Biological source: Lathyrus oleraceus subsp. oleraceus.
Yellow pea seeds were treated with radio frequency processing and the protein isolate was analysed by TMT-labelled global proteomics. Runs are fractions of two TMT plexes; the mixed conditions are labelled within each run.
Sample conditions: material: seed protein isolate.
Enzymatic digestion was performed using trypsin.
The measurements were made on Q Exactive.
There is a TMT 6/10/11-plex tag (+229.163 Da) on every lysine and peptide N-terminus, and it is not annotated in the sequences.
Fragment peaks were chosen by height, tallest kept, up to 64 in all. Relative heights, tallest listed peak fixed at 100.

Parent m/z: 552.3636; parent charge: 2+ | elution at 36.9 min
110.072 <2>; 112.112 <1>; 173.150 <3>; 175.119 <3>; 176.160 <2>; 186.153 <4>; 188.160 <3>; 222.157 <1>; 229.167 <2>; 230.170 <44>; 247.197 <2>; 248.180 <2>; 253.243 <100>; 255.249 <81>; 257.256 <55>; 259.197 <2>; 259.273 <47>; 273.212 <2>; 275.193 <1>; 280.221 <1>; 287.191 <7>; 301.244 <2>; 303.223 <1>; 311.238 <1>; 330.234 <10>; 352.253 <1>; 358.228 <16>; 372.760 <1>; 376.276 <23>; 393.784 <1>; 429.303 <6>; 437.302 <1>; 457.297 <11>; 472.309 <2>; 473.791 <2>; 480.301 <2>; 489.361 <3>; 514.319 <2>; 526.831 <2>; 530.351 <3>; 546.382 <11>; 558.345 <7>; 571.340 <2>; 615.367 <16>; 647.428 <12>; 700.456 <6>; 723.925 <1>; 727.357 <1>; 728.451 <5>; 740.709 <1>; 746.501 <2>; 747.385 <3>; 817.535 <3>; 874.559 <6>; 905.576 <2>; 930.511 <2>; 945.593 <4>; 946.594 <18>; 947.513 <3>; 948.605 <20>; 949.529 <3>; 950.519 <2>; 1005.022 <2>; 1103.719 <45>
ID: GAVTGIK
Conf.: 0.50
Competing matches: GAVTGLK (0.50)
Precursor neutral mass: 1102.713 Da
Peak identities for the leading candidate:
376.276,y1
489.361,y2
546.382,y3
647.428,y4
746.501,y5
817.535,y6
287.191,b1
358.228,b2
457.297,b3
558.345,b4
615.367,b5
728.451,b6
259.197,a1
330.234,a2
429.303,a3
530.351,a4
700.456,a6
1103.719,p
230.170,intact tag